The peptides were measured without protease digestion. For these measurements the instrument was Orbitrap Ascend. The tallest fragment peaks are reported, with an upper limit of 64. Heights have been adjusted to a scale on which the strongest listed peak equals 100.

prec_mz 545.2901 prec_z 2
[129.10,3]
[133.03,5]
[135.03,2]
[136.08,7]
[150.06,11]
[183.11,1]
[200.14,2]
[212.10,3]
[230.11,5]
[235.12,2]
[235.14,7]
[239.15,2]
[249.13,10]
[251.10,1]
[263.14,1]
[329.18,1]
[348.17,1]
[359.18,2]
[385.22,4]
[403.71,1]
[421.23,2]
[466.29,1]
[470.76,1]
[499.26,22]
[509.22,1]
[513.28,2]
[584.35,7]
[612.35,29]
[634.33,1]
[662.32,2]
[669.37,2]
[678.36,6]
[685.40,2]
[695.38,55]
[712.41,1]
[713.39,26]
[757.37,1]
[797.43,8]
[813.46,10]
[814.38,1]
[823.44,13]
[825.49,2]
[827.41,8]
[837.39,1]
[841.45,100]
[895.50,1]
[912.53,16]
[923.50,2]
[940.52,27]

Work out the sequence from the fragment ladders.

For precursor m/z 545.2901 and charge 2+: neutral mass 1088.566 Da.

We read the b series from the N-terminus, starting from a proton (1.007):
b? 385.22: +384.21 = an open gap
b? 499.26: +114.04 = N
b? 612.35: +113.09 = L/I
b? 713.39: +101.04 = T
b? 841.45: +128.06 = Q
b? 940.52: +99.07 = V
Between the last b ion and the whole peptide (MH+ - H2O): 131.04 = M

The steps fix [384.21 Da]NLTQVM, where a mass stands for residues that they leave open. Each L may be isoleucine.

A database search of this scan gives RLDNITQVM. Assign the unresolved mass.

Gap 384.21 -> RLD (384.212)
Whole peptide: calculated 1088.565 Da, measured 1088.566.

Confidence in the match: 99%
Peak labels: 150.06 y_1, 212.10 int TQ-H2O, 230.11 int TQ, 249.13 y_2, 329.18 int NIT, 359.18 y_3-H2O, 385.22 b_3, 421.23 b_7 2+, 470.76 b_8 2+, 499.26 b_4, 584.35 a_5, 612.35 b_5, 685.40 a_6, 695.38 b_6-H2O, 713.39 b_6, 813.46 a_7, 823.44 b_7-H2O, 841.45 b_7, 912.53 a_8, 923.50 b_8-NH3, 940.52 b_8